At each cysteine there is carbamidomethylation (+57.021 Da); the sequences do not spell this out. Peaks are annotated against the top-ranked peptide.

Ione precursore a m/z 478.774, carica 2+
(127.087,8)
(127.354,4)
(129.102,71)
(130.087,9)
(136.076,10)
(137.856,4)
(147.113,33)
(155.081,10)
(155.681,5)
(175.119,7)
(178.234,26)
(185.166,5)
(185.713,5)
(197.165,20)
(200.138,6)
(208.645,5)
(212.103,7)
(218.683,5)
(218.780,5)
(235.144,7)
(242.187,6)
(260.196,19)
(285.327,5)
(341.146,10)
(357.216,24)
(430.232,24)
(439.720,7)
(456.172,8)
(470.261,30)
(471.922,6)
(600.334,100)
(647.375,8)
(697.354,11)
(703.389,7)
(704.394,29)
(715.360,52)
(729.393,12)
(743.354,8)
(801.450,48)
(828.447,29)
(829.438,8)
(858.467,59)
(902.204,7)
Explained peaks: 600.334 y5, 129.102 y1-H2O, 715.360 y6, 147.113 y1, 470.261 parent-NH3^2, 828.447 y7, 357.216 b3, 260.196 y2, 697.354 b6, 341.146 PNE internal, 130.087 y1-NH3, 456.172 DPNE internal, 212.103 PN internal, 242.187 b2
Interpretation: KIDPNELK (confident)
Monoisotopic mass: 955.5338 Da
Share of listed intensity explained: 53%
Bonds covered: 5 of 7
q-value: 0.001
Taxon: Trichoplusia ni
Neutral mass: 955.533 Da
Order not fixed by the main ion series: P4-E6

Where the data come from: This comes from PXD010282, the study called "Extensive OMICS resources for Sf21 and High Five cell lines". Species in the dataset: Spodoptera frugiperda and Trichoplusia ni. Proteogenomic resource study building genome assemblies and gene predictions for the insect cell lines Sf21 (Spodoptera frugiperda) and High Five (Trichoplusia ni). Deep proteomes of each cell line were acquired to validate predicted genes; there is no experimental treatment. Experimental condition: strain: High Five; material: cells; extract: tryptic peptides, high pH reversed-phase prefractionated; method: MaxQuant Andromeda peak list, HCD FTMS. The peptides come from proteins digested with trypsin. Fragment peaks have been charge-reduced to 1+ wherever their charge could be determined.